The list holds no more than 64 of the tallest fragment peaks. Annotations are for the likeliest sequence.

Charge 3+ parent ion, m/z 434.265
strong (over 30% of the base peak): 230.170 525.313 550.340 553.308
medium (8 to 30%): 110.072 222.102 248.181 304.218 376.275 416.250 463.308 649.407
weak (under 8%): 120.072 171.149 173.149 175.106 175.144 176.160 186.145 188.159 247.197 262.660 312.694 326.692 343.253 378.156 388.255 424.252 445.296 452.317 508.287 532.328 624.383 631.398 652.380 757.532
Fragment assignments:
- immonium H, 110.072
- cleaved tag, 230.170
- b3^2, 326.692
- y1, 376.275
- a1, 388.255
- b1, 416.250
- y2-18, 445.296
- y2, 463.308
- a2, 525.313
- y3-18, 532.328
- y3, 550.340
- b2, 553.308
- a3, 624.383
- y4-18, 631.398
- y4, 649.407
- b3, 652.380
Putative peptide: (+229.16)-WHVVSSK(+229.16) [99%]
Monoisotopic mass: 1299.7705 Da; Share of listed intensity explained: 81%; Backbone bonds with an ion: 6 of 6; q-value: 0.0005

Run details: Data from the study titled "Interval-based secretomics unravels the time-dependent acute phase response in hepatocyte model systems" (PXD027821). Sampled organism(s): Homo sapiens. Sample conditions: material: secretome (cell culture supernatant). The protease used was trypsin. Analysis was carried out on Q Exactive.